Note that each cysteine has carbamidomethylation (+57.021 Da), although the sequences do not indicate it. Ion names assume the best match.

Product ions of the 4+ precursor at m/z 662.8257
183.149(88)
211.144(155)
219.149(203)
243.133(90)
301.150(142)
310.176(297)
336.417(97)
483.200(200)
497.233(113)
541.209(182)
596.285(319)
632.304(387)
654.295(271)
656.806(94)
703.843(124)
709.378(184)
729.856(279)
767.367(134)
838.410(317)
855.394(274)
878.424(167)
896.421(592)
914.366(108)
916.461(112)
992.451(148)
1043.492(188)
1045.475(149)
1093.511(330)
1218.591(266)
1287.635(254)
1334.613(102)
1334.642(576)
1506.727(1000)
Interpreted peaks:
- 1506.73: y14+
- 896.42: b7+
- 1334.64: y12+
- 632.30: y11++
- 1093.51: y9+
- 310.18: y2+
- 855.39: y7+
- 654.30: b5+
- 1043.49: b8+
- 541.21: b4+
- 992.45: y8+
- 301.15: internal-TAAG
- 243.13: internal-LE
Sequences that fit:
1. [Acetyl]-DHM[Oxidation]VLLEFVTAAGITHGMDELYK (prob. 0.70)
Precursor neutral mass: 2647.274 Da

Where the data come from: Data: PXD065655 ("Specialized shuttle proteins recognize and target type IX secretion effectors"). The origin of the sample is Flavobacterium johnsoniae. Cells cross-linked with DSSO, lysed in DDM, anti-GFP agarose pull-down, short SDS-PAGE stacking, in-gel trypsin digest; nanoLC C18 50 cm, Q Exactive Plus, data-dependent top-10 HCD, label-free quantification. Conditions of this sample: strain: CJ1827 (streptomycin-resistant derivative of ATCC 17061); material: cell lysate; medium: Casitone Yeast Extract (CYE); extract: anti-GFP co-immunoprecipitation after DSSO cross-linking. Enzymatic digestion was performed using trypsin. The experiment used Q Exactive Plus as its mass spectrometer. The software merged each recognised isotope cluster into one peak at charge 1.